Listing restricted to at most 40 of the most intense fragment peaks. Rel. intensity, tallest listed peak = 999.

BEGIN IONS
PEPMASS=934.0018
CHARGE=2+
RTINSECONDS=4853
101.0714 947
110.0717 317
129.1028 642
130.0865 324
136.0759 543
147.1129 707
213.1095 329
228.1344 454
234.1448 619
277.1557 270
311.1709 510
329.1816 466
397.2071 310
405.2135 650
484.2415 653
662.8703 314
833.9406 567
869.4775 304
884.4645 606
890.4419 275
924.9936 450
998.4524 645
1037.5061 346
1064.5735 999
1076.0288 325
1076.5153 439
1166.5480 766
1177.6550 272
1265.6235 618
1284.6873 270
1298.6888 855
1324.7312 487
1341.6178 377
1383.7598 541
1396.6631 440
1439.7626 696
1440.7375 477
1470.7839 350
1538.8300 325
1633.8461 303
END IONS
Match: VTQVDFLPREVVSYSK
Confidence: 0.99
Runners-up: none
Chemical formula: C85H135N21O26 | Species: Mus musculus | Observed mass: 1865.989 Da
Annotated peaks: 101.0714 -> immonium Q; 129.1028 -> y1-H2O; 130.0865 -> y1-NH3; 136.0759 -> immonium Y; 147.1129 -> y1; 228.1344 -> QV internal; 234.1448 -> y2; 311.1709 -> b3-H2O; 329.1816 -> b3; 397.2071 -> y3; 484.2415 -> y4; 662.8703 -> y11 2+; 833.9406 -> y14 2+; 884.4645 -> y15 2+; 924.9936 -> p-H2O 2+; 1064.5735 -> y9; 1177.6550 -> y10; 1284.6873 -> b11; 1324.7312 -> y11; 1383.7598 -> b12; 1439.7626 -> y12; 1470.7839 -> b13; 1538.8300 -> y13; 1633.8461 -> b14

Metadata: The sample was prepared from Mus musculus. Recorded for this sample: strain: C57BL/10J; extract: SDS lysate, MED FASP LysC and trypsin digest. The peptides result from digestion with trypsin. The instrument in this experiment was Q Exactive HF; ions were fragmented by HCD.